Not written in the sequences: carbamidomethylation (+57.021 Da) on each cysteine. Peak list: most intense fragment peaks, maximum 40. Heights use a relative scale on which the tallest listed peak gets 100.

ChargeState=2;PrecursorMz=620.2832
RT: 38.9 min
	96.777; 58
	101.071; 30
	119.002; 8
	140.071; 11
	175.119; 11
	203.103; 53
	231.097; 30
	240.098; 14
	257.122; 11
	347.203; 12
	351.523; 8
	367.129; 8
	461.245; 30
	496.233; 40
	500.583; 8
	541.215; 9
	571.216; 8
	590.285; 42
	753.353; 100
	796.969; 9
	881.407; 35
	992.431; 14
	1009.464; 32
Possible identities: {"TEQQYENATR": "very high"}
Modifications: none
Molecular formula: C50H78N16O21
Theoretical neutral mass: 1238.5527 Da
Precursor mass error: -0.7 ppm
Bond coverage: 7 of 9
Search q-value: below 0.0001
From protein: D-amino acid dehydrogenase (dadA, P0A6J7)
Position in protein: 143-152
Observed mass: 1238.552 Da
Residues whose order the peaks leave open: T1-E2, A8-T9
Ions assigned:
	96.777; 58 (unknown)
	101.071; 30 (imm Q)
	119.002; 8 (unknown)
	140.071; 11 (unknown)
	175.119; 11 (y1)
	203.103; 53 (a2)
	231.097; 30 (b2)
	240.098; 14 (unknown)
	257.122; 11 (internal-QQ)
	347.203; 12 (y3)
	351.523; 8 (unknown)
	367.129; 8 (unknown)
	461.245; 30 (y4)
	496.233; 40 (y8-18(2+))
	500.583; 8 (unknown)
	541.215; 9 (unknown)
	571.216; 8 (unknown)
	590.285; 42 (y5)
	753.353; 100 (y6)
	796.969; 9 (unknown)
	881.407; 35 (y7)
	992.431; 14 (y8-17)
	1009.464; 32 (y8)

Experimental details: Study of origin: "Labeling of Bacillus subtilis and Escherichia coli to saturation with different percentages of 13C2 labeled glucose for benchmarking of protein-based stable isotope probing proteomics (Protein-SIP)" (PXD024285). Organisms in this study: Escherichia coli and Bacillus subtilis subsp. subtilis 6051-HGW. The digesting enzyme was trypsin. Precursors were fragmented using HCD; instrument: Q Exactive Plus.